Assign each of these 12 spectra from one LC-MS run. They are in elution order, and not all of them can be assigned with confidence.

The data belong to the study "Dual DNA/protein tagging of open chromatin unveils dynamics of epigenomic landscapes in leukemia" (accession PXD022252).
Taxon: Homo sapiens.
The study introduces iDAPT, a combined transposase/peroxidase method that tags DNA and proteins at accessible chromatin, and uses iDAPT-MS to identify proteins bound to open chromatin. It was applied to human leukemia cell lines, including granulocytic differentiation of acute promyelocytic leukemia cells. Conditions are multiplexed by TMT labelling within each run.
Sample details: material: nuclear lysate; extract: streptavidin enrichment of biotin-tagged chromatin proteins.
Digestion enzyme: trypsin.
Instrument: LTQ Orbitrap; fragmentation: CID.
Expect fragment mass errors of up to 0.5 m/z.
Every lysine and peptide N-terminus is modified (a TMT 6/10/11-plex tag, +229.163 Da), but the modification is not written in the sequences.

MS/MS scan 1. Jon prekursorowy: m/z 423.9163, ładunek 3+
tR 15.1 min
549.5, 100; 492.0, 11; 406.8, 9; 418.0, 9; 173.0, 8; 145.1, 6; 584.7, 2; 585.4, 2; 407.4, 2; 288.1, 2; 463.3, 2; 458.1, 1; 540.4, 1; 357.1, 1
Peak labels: no assignments
Sequence: no peptide assigned

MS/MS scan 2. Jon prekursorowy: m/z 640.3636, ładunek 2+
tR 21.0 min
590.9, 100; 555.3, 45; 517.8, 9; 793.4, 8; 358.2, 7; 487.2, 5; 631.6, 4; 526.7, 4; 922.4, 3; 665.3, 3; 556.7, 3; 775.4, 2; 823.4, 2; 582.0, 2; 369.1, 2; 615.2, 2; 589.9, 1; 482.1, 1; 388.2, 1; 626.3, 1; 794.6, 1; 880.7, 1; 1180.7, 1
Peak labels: no assignments
Sequence: none found

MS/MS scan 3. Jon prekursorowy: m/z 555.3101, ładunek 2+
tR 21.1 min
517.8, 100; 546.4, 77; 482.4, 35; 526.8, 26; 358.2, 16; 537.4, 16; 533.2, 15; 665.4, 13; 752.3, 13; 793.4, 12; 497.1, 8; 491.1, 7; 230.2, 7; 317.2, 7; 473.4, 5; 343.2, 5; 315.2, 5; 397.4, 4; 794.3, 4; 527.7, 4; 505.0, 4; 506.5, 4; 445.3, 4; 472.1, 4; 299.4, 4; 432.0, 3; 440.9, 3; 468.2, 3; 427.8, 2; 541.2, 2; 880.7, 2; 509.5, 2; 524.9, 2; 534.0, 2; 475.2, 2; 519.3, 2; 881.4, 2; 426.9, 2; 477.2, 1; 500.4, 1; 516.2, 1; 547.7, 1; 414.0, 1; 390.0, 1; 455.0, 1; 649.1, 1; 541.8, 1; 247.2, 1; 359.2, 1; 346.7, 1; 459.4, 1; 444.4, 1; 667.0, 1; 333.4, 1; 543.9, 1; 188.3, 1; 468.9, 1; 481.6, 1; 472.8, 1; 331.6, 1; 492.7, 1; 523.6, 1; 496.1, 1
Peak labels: no assignments
Sequence: no confident match

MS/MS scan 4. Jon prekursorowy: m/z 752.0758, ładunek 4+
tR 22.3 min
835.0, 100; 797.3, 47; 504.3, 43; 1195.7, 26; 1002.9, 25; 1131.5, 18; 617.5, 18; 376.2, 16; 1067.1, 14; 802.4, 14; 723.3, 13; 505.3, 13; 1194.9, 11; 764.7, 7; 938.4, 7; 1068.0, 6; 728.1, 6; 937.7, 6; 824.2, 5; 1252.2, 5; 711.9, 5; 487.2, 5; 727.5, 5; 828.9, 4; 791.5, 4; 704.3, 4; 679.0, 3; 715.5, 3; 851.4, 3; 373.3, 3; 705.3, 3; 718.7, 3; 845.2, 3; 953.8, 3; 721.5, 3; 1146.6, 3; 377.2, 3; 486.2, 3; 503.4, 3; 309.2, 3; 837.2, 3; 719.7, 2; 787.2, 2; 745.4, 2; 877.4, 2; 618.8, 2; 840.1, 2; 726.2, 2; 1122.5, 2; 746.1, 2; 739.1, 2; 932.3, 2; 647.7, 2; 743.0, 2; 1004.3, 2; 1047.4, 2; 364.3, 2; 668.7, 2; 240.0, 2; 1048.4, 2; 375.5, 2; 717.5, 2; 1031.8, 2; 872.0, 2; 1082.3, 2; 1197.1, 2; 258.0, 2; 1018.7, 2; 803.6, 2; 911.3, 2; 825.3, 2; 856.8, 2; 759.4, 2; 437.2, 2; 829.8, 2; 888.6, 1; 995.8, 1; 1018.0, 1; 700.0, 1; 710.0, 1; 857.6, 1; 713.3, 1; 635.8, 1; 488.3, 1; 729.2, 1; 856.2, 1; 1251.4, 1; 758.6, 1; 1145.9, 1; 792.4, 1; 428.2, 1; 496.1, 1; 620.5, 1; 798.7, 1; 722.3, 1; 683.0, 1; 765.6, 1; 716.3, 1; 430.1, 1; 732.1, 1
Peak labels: no assignments
Sequence: not identified

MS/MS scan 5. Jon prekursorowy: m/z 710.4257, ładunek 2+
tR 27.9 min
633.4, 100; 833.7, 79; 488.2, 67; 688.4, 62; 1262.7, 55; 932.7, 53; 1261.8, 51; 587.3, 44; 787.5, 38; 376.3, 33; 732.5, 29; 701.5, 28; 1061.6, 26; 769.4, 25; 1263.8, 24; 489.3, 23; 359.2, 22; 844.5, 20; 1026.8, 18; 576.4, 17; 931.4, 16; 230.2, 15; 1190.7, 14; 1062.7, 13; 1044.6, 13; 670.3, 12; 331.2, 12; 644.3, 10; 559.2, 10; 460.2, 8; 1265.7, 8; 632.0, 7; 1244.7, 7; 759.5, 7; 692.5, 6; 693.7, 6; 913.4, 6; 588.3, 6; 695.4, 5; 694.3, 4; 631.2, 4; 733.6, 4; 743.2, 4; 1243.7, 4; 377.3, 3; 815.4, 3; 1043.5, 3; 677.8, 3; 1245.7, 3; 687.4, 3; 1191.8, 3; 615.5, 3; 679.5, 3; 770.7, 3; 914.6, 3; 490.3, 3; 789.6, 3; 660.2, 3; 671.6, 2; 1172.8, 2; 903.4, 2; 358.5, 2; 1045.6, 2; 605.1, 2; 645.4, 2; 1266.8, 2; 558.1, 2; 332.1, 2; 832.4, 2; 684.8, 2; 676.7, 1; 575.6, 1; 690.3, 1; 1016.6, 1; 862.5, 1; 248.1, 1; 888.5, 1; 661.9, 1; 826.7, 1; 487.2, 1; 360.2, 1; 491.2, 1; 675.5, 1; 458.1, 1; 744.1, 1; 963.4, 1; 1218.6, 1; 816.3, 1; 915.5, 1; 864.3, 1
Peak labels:
- 376.3: y1
- 576.4: y3
- 633.4: y4
- 732.5: y5
- 833.7: y6
- 932.7: y7
- 1061.6: y8
- 359.2: b1
- 488.2: b2
- 587.3: b3
- 688.4: b4
- 787.5: b5
- 844.5: b6
- 931.4: b7
- 1044.6: b8
- 615.5: y4-H2O
- 769.4: b5-H2O
- 913.4: b7-H2O
- 331.2: a1
- 460.2: a2
- 759.5: a5
- 559.2: a3 or y3-NH3
- 701.5: precursor-H2O²⁺
- 360.2: b1 M+1
- 377.3: y1 M+1
- 588.3: b3 M+1
- 733.6: y5 M+1
- 1045.6: b8 M+1
- 1062.7: y8 M+1
Sequence: EEVTVGSLK, probability 99%
Cleavages seen: 8 of 8
Taxon: Homo sapiens
Order taken from the database: none

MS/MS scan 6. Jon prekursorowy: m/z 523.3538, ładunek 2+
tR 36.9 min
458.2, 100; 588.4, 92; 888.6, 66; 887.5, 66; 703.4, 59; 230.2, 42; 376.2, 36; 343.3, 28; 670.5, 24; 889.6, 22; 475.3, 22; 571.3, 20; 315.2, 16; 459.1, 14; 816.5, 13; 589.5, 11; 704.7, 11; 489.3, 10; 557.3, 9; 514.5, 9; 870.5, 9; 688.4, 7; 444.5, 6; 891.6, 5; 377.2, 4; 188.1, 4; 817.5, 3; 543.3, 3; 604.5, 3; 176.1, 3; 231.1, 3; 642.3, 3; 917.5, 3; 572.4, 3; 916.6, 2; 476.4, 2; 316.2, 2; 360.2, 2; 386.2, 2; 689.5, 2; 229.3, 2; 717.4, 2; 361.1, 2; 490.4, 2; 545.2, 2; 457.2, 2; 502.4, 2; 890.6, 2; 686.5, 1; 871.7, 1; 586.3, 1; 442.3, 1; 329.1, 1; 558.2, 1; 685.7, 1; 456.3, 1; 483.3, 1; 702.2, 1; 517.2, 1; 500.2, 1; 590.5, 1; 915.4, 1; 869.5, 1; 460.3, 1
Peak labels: no assignments
Sequence: unknown

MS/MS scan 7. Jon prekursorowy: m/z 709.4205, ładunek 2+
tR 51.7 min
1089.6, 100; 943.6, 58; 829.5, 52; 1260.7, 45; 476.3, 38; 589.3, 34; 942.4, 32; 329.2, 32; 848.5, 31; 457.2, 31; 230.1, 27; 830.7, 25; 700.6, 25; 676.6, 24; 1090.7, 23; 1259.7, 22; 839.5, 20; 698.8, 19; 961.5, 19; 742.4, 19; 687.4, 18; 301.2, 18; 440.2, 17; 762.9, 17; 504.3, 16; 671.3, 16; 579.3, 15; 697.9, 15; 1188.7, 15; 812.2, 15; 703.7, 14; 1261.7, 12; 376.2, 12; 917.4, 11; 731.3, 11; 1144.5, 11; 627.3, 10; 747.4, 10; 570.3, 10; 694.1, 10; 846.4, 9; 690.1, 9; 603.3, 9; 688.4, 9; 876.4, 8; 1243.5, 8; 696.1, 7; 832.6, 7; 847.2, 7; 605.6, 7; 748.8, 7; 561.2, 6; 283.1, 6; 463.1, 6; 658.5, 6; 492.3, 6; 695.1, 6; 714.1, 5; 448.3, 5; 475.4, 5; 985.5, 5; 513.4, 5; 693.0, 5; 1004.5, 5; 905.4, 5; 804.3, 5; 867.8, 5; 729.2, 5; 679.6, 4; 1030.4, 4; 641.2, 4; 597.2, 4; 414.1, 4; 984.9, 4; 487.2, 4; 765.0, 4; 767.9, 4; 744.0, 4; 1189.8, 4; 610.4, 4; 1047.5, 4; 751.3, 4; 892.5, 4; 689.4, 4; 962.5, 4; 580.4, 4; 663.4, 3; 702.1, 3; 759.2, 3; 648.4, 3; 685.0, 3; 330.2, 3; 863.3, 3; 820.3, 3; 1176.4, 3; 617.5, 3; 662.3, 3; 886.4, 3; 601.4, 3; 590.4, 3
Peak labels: no assignments
Sequence: no peptide assigned

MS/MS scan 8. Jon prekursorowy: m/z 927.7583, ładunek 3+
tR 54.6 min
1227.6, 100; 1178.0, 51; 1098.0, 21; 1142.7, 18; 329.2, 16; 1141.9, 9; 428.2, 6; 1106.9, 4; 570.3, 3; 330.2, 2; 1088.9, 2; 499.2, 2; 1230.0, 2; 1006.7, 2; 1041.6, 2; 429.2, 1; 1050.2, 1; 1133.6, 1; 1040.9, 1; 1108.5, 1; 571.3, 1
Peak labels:
- 329.2: y3
- 428.2: y4
- 499.2: y5
- 570.3: y6
- 1108.5: b8
- 1106.9: b17²⁺
- 1141.9: b18²⁺
- 429.2: y4 M+1
- 571.3: y6 M+1
Sequence: IMEETSGMEEEEEEESIAAVPGR, probability 60%

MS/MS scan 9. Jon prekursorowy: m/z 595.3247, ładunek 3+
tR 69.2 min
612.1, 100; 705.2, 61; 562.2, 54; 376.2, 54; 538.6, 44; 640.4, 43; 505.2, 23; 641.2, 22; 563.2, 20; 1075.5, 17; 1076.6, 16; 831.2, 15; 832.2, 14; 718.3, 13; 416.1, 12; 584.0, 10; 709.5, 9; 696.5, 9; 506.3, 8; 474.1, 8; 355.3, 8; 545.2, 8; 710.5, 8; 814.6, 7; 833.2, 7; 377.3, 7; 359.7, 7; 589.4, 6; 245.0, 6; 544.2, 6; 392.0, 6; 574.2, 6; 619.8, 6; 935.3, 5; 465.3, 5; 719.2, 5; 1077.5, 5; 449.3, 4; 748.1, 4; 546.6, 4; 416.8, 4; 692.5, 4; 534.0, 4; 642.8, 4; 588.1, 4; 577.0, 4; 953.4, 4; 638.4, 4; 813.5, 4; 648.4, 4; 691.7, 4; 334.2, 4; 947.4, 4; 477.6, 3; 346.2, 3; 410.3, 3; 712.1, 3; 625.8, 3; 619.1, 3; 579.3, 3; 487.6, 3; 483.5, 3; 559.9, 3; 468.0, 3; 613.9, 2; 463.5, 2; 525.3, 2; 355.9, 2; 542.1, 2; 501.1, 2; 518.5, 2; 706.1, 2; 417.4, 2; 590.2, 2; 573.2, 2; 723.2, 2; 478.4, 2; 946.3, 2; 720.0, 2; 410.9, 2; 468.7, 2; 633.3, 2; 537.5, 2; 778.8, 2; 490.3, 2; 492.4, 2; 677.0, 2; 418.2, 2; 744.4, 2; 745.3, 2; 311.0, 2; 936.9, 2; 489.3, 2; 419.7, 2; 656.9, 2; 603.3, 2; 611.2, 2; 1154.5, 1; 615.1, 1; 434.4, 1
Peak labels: no assignments
Sequence: unidentified

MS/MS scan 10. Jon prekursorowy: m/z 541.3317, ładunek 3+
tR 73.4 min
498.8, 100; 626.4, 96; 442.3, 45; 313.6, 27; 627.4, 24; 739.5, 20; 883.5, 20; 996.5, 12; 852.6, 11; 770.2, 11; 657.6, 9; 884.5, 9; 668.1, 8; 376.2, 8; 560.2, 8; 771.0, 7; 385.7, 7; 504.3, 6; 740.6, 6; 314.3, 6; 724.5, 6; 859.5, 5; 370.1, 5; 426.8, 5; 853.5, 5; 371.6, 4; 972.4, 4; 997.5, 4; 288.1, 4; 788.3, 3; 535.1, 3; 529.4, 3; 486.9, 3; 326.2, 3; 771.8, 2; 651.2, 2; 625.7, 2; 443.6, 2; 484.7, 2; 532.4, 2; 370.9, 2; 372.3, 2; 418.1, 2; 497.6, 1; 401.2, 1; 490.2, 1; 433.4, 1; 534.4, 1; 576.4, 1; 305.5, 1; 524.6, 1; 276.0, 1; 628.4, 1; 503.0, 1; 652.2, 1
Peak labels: no assignments
Sequence: unknown

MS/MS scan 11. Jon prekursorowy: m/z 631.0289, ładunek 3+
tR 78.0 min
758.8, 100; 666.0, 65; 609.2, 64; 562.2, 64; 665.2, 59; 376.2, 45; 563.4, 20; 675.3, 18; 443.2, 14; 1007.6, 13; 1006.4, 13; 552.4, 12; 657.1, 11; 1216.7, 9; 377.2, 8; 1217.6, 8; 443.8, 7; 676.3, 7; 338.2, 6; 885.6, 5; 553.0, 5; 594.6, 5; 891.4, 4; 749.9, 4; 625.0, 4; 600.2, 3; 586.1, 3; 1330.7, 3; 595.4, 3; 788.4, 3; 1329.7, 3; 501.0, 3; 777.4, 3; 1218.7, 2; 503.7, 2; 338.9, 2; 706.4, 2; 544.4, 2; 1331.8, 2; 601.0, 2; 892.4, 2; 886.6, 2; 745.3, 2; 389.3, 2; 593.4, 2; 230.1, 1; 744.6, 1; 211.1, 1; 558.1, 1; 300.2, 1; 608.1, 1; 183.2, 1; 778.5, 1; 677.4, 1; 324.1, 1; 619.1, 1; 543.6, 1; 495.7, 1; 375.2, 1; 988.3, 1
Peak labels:
- 376.2: y1
- 562.2: y2
- 675.3: y3
- 338.2: y3²⁺
- 788.4: y4
- 885.6: y5
- 443.2: y5²⁺
- 501.0: y6²⁺
- 777.4: b5
- 891.4: b6
- 1006.4: b7
- 503.7: b7²⁺
- 552.4: b8²⁺
- 1216.7: b9
- 609.2: b9²⁺
- 1329.7: b10
- 665.2: b10²⁺
- 758.8: b11²⁺
- 657.1: b10-NH3²⁺ or y3-H2O
- 625.0: precursor-H2O³⁺
- 563.4: y2 M+1
- 676.3: y3 M+1
- 778.5: b5 M+1
- 886.6: y5 M+1
- 892.4: b6 M+1
- 1217.6: b9 M+1
Sequence: FSELANDPILWK, probability 99%
Cleavages seen: 7 of 11
Taxon: Homo sapiens
Order taken from the database: F1-A5

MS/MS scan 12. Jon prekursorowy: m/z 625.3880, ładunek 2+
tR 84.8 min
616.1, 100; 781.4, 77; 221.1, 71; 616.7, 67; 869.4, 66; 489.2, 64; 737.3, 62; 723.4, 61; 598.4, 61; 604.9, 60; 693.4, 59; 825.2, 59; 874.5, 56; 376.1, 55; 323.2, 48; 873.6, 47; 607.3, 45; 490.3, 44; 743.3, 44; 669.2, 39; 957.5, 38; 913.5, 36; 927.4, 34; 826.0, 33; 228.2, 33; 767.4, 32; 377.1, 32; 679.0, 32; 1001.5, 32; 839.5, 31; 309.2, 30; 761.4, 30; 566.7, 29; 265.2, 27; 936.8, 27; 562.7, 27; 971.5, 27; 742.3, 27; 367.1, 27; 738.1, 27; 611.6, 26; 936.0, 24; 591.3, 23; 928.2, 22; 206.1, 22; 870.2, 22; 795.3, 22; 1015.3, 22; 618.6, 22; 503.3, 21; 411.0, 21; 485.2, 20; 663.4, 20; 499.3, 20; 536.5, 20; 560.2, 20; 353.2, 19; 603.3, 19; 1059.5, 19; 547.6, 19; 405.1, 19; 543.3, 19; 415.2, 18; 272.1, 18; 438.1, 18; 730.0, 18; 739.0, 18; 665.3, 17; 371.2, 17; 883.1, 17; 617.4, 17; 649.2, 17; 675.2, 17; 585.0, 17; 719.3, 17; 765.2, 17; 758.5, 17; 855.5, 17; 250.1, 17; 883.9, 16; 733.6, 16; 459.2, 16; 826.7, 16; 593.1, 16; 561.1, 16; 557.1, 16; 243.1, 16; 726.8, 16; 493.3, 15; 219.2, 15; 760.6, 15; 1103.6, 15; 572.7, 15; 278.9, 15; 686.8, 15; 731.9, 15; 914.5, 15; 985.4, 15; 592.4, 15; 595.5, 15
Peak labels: no assignments
Sequence: none found